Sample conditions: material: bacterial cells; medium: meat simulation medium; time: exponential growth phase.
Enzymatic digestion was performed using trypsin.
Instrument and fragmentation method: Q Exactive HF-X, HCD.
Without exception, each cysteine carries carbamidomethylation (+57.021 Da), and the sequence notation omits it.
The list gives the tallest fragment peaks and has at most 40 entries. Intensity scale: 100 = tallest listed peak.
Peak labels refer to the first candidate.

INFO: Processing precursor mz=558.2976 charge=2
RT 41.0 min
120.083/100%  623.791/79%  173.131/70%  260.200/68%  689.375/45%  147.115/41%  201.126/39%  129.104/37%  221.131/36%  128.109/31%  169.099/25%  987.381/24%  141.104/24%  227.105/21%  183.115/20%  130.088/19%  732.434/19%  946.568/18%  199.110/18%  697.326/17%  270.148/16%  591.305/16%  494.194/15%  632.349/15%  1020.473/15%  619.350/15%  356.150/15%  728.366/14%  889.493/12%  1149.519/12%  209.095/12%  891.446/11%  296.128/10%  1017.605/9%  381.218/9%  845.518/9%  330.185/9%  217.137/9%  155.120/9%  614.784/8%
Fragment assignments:
mz,ion
147.12,y1 +K
632.35,y6
689.38,y7 +G
889.49,y9 +SL
227.11,b2 +EP
129.10,y1-H2O
130.09,y1-NH3
209.10,b2-H2O
296.13,b3-H2O
199.11,a2
Sequence: EPSLGPTMGVK
Confidence: very likely
Alternative assignments: none
Elemental formula: C48H82N12O16S
Mass error: +10.2 ppm
Backbone bonds with an ion: 4 of 10
Source protein: Formate--tetrahydrofolate ligase (fhs, A0AAW8RBG7)
Species: Carnobacterium divergens
Neutral mass: 1114.581 Da